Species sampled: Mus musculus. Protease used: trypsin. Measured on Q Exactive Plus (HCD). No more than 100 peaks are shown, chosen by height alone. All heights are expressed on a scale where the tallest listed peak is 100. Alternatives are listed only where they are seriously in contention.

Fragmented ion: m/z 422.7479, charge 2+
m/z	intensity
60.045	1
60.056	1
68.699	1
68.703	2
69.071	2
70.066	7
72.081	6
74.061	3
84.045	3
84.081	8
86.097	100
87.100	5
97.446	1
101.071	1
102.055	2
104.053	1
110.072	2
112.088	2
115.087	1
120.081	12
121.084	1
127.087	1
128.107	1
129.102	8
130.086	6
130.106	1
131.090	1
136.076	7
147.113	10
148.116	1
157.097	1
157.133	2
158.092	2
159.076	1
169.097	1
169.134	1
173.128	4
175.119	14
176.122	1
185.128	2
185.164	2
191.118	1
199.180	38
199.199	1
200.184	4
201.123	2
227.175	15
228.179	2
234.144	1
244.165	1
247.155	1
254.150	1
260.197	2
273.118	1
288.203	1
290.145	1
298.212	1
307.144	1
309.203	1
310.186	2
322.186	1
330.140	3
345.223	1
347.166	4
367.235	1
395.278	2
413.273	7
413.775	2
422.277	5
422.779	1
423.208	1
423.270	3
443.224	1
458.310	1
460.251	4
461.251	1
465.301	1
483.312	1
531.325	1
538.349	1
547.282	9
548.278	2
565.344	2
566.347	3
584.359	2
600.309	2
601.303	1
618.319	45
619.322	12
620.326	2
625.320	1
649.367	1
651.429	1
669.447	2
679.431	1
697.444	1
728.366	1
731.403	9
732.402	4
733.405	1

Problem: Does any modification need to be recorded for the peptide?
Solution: No modification to report.

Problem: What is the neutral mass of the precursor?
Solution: 843.481 Da, from (m/z − 1.00728) × 2.

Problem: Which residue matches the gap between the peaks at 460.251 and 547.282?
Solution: The two peaks differ by 87.031; this matches serine (S), residue mass 87.032.

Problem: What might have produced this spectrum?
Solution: ILASLGDR (99%)

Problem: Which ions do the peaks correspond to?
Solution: {"60.045": "Imm-S", "86.097": "Imm-L/I", "87.100": "Imm-L/I iso1", "112.088": "Imm-R-NH3", "157.133": "int LA-CO", "158.092": "y(1)-NH3", "159.076": "int AS", "173.128": "int SL-CO", "175.119": "y(1)", "176.122": "y(1) iso1", "185.128": "int LA", "199.180": "a(2)", "200.184": "a(2) iso1", "201.123": "int SL", "227.175": "b(2)", "228.179": "b(2) iso1", "273.118": "y(2)-NH3", "290.145": "y(2)", "298.212": "b(3)", "330.140": "y(3)-NH3", "347.166": "y(3)", "367.235": "b(4)-H2O", "443.224": "y(4)-NH3", "460.251": "y(4)", "461.251": "y(4) iso1", "547.282": "y(5)", "600.309": "y(6)-H2O", "618.319": "y(6)", "619.322": "y(6) iso1", "620.326": "y(6) iso2", "731.403": "y(7)", "732.402": "y(7) iso1", "733.405": "y(7) iso2"}